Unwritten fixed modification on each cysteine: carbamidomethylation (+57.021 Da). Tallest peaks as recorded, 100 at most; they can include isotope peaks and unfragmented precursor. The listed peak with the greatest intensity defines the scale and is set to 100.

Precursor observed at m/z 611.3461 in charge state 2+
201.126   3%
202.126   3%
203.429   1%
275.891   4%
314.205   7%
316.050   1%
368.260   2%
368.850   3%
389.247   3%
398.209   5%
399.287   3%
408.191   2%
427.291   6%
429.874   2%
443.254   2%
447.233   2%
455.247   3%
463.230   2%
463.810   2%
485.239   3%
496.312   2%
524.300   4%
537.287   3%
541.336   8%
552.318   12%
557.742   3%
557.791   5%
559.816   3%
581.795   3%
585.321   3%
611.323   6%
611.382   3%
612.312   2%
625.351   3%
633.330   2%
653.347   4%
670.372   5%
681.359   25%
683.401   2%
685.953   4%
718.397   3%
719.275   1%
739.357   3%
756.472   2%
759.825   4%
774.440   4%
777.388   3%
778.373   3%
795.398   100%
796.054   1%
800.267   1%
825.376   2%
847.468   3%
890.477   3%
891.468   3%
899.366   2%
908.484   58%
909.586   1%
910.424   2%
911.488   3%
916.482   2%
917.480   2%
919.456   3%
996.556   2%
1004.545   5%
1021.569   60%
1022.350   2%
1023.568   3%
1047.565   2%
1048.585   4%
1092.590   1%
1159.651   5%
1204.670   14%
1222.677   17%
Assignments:
* 201.126 = b2
* 314.205 = b3
* 389.247 = y2
* 398.209 = y5 2+
* 427.291 = b4
* 524.300 = b8 2+
* 541.336 = b5
* 552.318 = y3
* 653.347 = b6-NH3
* 670.372 = b6
* 681.359 = y4
* 777.388 = y5-H2O
* 778.373 = y5-NH3
* 795.398 = y5
* 890.477 = y6-H2O
* 891.468 = y6-NH3
* 908.484 = y6
* 1004.545 = y7-NH3
* 1021.569 = y7
* 1047.565 = b8
Sequence: SIILNEYK[+86.0368]R, probability 0.90
Mods: hydroxyisobutyrylation on K8; Chemical formula: C55H92N14O17; Precursor mass error: +0.9 ppm; Cleavages seen: 7 of 8; Order taken from the database: S1-I2

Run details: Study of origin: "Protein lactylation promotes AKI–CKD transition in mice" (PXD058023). Biological source: Mus musculus. Recorded for this sample: material: kidney. Proteolytic enzyme: trypsin. MS used: timsTOF Pro. Peaks come from MaxQuant's processed lists, in which most multiply charged fragments are given as 1+.